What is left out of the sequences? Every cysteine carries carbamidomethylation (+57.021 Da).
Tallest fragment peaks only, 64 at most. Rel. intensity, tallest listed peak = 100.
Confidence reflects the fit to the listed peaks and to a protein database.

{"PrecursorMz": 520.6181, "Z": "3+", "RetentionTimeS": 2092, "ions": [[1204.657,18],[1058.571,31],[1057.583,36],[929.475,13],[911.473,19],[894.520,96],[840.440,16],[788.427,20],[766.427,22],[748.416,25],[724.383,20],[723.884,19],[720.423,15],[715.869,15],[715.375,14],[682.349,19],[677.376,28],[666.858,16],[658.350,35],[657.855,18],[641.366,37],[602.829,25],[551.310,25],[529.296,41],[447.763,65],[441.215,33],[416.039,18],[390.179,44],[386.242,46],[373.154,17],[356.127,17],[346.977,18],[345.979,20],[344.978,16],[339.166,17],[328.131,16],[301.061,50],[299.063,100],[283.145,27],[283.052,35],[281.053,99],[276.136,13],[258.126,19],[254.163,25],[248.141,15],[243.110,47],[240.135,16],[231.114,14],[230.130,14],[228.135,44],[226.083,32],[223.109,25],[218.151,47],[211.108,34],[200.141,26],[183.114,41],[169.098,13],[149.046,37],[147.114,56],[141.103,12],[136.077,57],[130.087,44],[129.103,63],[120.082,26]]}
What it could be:
1) INQFYPRPGTPAAK, 99%
Precursor error: +4.4 ppm
Share of listed intensity explained: 55%
Cleavages seen: 9 of 13
Organism: Homo sapiens
Neutral mass: 1558.832 Da
Order taken from the database: P6-R7, P8-T10, P11-A12
Assigned peaks: 120.082 imm. F; 129.103 y1-H2O; 130.087 y1-NH3; 136.077 imm. Y; 141.103 int. PA-CO; 147.114 y1; 169.098 int. PA; 200.141 a2; 211.108 b2-NH3; 218.151 y2; 228.135 b2; 240.135 int. PAA; 243.110 int. NQ; 248.141 int. QF-CO; 254.163 int. PR; 276.136 int. QF; 339.166 b3-NH3; 386.242 y4; 390.179 int. NQF; 447.763 y9²⁺; 529.296 y10²⁺; 602.829 y11²⁺; 641.366 y7; 657.855 y12-H2O²⁺; 658.350 y12-NH3²⁺; 666.858 y12²⁺; 715.375 y13-NH3²⁺; 723.884 y13²⁺; 724.383 y13²⁺ 13C; 894.520 y9; 1057.583 y10; 1204.657 y11

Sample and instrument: The sample derives from Homo sapiens. The fragmentation method was HCD.